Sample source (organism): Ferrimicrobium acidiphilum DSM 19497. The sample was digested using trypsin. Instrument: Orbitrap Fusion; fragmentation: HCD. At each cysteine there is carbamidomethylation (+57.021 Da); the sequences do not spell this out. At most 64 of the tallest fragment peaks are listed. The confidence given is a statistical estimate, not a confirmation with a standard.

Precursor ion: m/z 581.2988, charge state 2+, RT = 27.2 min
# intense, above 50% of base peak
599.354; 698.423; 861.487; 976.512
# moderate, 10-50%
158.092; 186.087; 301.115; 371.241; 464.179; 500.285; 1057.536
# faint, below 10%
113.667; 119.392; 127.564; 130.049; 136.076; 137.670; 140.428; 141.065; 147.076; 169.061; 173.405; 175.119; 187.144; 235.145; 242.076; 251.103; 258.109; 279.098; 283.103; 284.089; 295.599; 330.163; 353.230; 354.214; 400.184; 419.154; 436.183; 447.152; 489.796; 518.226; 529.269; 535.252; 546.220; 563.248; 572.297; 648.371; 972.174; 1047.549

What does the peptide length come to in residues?
It contains 10 residues.

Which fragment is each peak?
175.12 is y1+; 371.24 is y3+; 500.29 is y4+; 599.35 is y5+; 698.42 is y6+; 861.49 is y7+; 976.51 is y8+; 1047.55 is y9+; 186.09 is b2+; 301.12 is b3+; 464.18 is b4+; 563.25 is b5+; 353.23 is y3-H2O+; 354.21 is y3-NH3+; 169.06 is b2-NH3+; 283.10 is b3-H2O+; 284.09 is b3-NH3+; 447.15 is b4-NH3+; 546.22 is b5-NH3+; 158.09 is a2+; 436.18 is a4+; 535.25 is a5+; 572.30 is parent-H2O++; 251.10 is internal N[+0.9840]Y-CO; 279.10 is internal N[+0.9840]Y; 136.08 is imm. Y

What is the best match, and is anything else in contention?
  NAN[+0.9840]YVVEPVR (very strong)

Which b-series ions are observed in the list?
b2, b3, b4 and b5.

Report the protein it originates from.
DNA-directed RNA polymerase subunit alpha (rpoA, A0A0D8FWV2), residues 173 to 182.